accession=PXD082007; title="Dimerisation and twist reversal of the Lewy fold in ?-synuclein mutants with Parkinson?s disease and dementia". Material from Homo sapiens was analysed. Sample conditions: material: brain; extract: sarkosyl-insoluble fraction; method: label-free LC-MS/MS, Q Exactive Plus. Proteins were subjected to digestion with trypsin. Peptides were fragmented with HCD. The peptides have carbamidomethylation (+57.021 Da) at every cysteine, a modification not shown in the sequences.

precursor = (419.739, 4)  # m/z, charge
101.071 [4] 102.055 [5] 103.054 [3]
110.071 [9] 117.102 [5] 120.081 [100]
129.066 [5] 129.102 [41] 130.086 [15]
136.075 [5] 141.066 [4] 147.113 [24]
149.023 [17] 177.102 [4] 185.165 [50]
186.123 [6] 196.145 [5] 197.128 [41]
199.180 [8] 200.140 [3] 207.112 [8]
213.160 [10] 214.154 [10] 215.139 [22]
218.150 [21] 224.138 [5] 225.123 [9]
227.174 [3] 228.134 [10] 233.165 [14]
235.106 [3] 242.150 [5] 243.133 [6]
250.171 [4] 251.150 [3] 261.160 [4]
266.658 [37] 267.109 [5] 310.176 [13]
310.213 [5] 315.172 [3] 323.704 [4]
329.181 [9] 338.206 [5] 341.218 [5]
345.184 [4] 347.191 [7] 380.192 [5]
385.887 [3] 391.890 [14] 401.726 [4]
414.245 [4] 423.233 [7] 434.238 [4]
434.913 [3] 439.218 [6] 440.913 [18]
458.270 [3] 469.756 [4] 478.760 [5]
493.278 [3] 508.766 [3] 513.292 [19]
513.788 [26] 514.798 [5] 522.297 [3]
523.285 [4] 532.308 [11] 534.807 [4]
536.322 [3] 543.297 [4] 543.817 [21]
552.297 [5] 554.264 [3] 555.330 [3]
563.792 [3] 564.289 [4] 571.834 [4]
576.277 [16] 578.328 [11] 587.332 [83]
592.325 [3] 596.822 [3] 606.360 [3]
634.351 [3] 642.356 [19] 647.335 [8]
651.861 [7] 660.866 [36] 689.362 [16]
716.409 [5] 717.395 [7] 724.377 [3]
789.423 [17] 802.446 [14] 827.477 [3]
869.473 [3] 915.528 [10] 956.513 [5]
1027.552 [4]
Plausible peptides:
#1 ELIFSARVLDGKEAK 99%
Modified residues: none
Formula: C75H126N20O23
Monoisotopic mass: 1674.9305 Da
Explained intensity: 53%
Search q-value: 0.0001
Protein match: Methylglutaconyl-CoA hydratase, mitochondrial (AUH, Q13825)
Residues: 235-249
Measured neutral mass: 1674.927 Da
Order not fixed by the main ion series: E1-L2, A6-L9, G11-K12
Fragment matches: 120.081 -> immonium F, 587.332 -> y11 2+, 129.102 -> y1-H2O, 266.658 -> y5 2+, 660.866 -> y12 2+, 147.113 -> y1, 215.139 -> a2, 218.150 -> y2, 543.817 -> y10 2+, 440.913 -> y12 3+, 130.086 -> y1-NH3, 233.165 -> internal-IF-CO, 391.890 -> y11 3+, 578.328 -> y11-H2O 2+, 532.308 -> y5, 329.181 -> y3-H2O, 225.123 -> b2-H2O, 207.112 -> internal-FS-CO, 199.180 -> internal-LI-CO, 647.335 -> y6, 651.861 -> y12-H2O 2+, 347.191 -> y3, 243.133 -> b2, 186.123 -> internal-GK, 338.206 -> b3-H2O, 102.055 -> a1, 534.807 -> y10-H2O 2+, 414.245 -> internal-SARV, 261.160 -> internal-IF, 592.325 -> b11-H2O 2+, 227.174 -> internal-LI, 235.106 -> internal-FS, 200.140 -> y2-H2O
Another precursor seems to contribute: LVQLILHEYK (3+, m/z 419.25): 213.160 -> b2, 310.176 -> y2, 341.218 -> b3, 439.218 -> y3, 576.277 -> y4, 689.362 -> y5, 802.446 -> y6, 915.528 -> y7